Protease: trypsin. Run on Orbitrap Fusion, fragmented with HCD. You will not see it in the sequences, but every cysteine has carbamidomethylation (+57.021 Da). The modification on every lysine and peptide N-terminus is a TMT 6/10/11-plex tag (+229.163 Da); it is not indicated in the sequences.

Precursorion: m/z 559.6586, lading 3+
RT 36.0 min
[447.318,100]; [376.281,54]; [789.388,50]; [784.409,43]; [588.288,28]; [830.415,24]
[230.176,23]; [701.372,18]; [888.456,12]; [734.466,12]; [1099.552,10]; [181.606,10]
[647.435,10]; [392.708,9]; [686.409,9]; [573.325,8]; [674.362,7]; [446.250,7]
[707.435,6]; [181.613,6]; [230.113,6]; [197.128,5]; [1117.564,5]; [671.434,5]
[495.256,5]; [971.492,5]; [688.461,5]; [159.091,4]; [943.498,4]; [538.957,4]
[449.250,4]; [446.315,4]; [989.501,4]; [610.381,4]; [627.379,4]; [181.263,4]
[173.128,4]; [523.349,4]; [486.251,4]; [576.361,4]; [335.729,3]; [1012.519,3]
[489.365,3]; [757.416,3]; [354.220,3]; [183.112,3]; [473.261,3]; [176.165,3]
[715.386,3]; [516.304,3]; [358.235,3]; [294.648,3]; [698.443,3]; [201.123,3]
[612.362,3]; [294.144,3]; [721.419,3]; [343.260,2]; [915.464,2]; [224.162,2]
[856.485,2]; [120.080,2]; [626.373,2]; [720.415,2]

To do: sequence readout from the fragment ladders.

Precursor (3+) at m/z 559.6586: neutral mass 1675.954 Da.

y series, C-terminal end first, starting from the mass of water plus a proton (19.018):
y1 376.281: +357.263 = K(+229.16)
y2 447.318: +71.037 = A
y4 688.461: +241.143 = possibly L/I + Q
What is left from the last y ion to MH+: 988.50 = a gap (residues unknown)

b ions, from the N-terminus, starting at a proton (1.007):
b2 446.250: +445.243 = possibly D + T, or E + S, after taking off the terminal +229.16
b4 674.362: +228.112 = possibly D + L/I, or E + V, or M + P
b5 789.388: +115.026 = D
b6 888.456: +99.068 = V
b7 989.501: +101.045 = T
b8 1117.564: +128.063 = Q
The whole peptide (MH+ - H2O) lies 541.39 above the last b ion, matching a gap (residues unknown)

The complement of y 447.318 lies 113.09 from b 1117.564: L/I

That gives <gap 445.243><gap 228.112>DVTQLAK; these steps do not settle the rest. Mass does not tell L from I, so L stands for either.

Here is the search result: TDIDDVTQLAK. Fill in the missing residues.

Gap 445.243 -> [TMT6plex]-TD (445.238)
Gap 228.112 -> ID (228.111)
The peptide's calculated mass is 1675.940 Da.

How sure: 99%
Fragment assignments:
376.281: y1+
447.318: y2+
224.162: y2++
688.461: y4+
446.250: b2+
674.362: b4+
789.388: b5+
888.456: b6+
989.501: b7+
1117.564: b8+
671.434: y4-NH3+
971.492: b7-H2O+
1099.552: b8-H2O+